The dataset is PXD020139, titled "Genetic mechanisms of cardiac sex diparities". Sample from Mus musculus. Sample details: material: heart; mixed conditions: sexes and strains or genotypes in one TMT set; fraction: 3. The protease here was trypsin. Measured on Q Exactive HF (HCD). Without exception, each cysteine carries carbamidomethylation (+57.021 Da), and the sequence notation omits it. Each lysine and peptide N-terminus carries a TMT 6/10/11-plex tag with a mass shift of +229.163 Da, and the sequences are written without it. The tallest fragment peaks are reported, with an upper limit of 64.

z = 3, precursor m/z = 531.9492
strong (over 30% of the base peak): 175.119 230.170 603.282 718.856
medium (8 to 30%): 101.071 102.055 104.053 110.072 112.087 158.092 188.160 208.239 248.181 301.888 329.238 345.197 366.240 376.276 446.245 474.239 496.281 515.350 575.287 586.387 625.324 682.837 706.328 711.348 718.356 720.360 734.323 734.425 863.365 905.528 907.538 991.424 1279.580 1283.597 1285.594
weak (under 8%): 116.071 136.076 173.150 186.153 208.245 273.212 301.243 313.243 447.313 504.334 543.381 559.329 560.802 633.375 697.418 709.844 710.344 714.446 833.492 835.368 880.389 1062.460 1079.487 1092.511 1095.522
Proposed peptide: DEEMEQAKR (99%)
Chemical formula: C60[13C]8H114N16[15N]2O23S
Monoisotopic mass: 1592.8234 Da
Intensity explained: 59%
Bonds covered: 8 of 8
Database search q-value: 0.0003
Neutral mass: 1592.826 Da
Order taken from the database: none
Assignments: 101.071 [immonium Q], 102.055 [immonium E], 104.053 [immonium M], 112.087 [immonium R-17], 158.092 [y1-17], 175.119 [y1], 230.170 [tag ion], 345.197 [b1], 366.240 [y4(2+)], 446.245 [a2], 474.239 [b2], 496.281 [y6(2+)], 515.350 [y2-17], 560.802 [y7(2+)], 575.287 [a3], 586.387 [y3-17], 603.282 [b3], 625.324 [y8(2+)], 706.328 [a4], 714.446 [y4-17], 734.323 [b4], 835.368 [a5], 863.365 [b5], 991.424 [b6], 1062.460 [b7]